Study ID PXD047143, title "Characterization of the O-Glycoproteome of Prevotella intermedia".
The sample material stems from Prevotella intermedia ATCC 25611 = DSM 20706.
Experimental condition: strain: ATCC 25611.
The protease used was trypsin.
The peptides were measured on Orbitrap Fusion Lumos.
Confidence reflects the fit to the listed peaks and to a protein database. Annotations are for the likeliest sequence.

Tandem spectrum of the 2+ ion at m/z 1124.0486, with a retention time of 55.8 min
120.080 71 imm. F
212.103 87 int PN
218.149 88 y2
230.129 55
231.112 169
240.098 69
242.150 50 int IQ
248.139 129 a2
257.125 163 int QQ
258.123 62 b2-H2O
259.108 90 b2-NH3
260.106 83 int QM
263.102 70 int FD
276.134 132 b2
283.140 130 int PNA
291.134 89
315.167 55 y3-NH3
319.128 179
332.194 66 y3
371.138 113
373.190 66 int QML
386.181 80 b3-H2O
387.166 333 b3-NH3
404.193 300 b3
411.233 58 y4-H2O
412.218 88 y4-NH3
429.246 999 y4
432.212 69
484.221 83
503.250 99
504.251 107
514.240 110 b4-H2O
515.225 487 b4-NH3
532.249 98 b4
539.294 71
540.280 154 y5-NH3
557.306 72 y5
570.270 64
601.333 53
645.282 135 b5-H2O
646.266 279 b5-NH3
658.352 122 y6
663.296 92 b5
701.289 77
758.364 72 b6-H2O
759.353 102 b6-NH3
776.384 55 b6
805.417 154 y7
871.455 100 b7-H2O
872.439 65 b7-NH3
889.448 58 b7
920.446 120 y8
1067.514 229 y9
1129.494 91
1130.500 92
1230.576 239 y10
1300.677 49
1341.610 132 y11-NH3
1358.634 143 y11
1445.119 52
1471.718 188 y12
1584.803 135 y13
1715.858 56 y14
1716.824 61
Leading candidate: QFQQMLIQYFDFTQPNAK, very strong
Formula: C104H151N25O29S | Theoretical neutral mass: 2246.0830 Da | Precursor mass error: -0.2 ppm | Share of listed intensity explained: 80% | Bond coverage: 15 of 17 | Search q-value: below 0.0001 | Order not fixed by the main ion series: Q1-F2, A17-K18